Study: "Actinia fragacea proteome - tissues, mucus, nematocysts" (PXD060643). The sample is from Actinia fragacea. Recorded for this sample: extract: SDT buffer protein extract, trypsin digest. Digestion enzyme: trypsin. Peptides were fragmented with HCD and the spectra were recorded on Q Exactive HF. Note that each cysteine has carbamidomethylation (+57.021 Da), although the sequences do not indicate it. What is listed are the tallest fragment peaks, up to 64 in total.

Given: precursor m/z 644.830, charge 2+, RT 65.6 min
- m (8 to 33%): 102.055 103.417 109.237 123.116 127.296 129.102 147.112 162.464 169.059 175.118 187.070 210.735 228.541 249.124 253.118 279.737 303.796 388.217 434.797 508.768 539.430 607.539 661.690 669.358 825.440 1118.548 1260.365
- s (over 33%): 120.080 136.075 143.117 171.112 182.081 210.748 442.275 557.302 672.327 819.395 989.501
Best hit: GLEGLFDN[Deamidated]GPLR, probability 0.99
Elemental formula: C57H89N15O19; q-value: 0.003; Protein: Gamma-glutamyl peptidase 5-like (LOC116299149, A0A6P8I8S2); Location: 140-151; Stretches of unproven order: G1-L2, G4-L5, G9-L11
Identified fragments:
175.118	y1
442.275	y4
557.302	y5
672.327	y6
819.395	y7
989.501	y9
1118.548	y10
171.112	b2
143.117	a2
169.059	int EG-H2O
187.070	int EG
102.055	imm(E)
120.080	imm(F)